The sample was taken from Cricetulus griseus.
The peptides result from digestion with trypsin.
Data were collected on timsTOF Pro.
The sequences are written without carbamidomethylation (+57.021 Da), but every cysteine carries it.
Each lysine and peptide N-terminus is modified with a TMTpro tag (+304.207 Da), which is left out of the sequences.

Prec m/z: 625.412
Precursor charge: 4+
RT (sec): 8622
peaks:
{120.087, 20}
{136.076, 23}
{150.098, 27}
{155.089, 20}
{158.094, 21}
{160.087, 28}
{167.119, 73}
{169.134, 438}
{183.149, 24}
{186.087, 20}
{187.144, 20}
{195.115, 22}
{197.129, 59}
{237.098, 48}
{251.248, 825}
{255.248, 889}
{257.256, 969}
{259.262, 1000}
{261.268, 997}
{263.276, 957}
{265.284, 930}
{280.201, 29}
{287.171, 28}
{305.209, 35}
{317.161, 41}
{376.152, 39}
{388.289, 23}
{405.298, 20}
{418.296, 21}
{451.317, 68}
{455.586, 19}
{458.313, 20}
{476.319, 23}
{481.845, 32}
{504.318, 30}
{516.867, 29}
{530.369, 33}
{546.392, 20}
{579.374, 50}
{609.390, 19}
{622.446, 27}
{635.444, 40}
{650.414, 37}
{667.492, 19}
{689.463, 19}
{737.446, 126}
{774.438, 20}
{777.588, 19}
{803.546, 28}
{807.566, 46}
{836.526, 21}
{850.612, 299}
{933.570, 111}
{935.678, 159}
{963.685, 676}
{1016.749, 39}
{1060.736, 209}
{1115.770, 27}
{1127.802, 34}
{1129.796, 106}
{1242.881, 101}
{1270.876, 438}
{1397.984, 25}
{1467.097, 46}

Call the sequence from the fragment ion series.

The precursor appears at m/z 625.412 with charge 4+; its neutral mass is 2497.619 Da.

y fragments, read from the C-terminus, starting with one water and one proton (19.018):
y1 451.317: +432.299 = K(+304.21)
y2 579.374: +128.057 = Q
y3 650.414: +71.040 = A
y4 737.446: +87.032 = S
y5 836.526: +99.080 = V
y6 933.570: +97.044 = P
Whole peptide (MH+) minus the last y ion: 1565.06 = a gap of unknown composition

We read the b series from the N-terminus, starting from a proton (1.007):
b1 418.296: +417.289 = L/I with the terminal +304.21
b2 850.612: +432.316 = K(+304.21)
b3 963.685: +113.073 = L/I
b4 1060.736: +97.051 = P
b6 1270.876: +210.140 = maybe L/I + P; order not shown

Across the two ladders, b 1270.876 to the complement of y 933.570: 295.19 = a gap of unknown composition

Sequence with mass gaps: LKLP[210.140][295.19]PVSAQK. L stands for leucine or isoleucine, which have the same mass.

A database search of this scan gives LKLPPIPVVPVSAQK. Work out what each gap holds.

210.140 Da is PI, whose residues add up to 210.137.
295.19 Da is PVV, whose residues add up to 295.190.
Total: 2497.618 Da calculated, 2497.619 Da from the precursor.

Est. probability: 0.99
Peak assignments: 451.317 [y1], 579.374 [y2], 650.414 [y3], 737.446 [y4], 836.526 [y5], 933.570 [y6], 418.296 [b1], 850.612 [b2], 963.685 [b3], 1060.736 [b4], 1270.876 [b6], 935.678 [a3], 1242.881 [a6], 504.318 [PPIPV internal]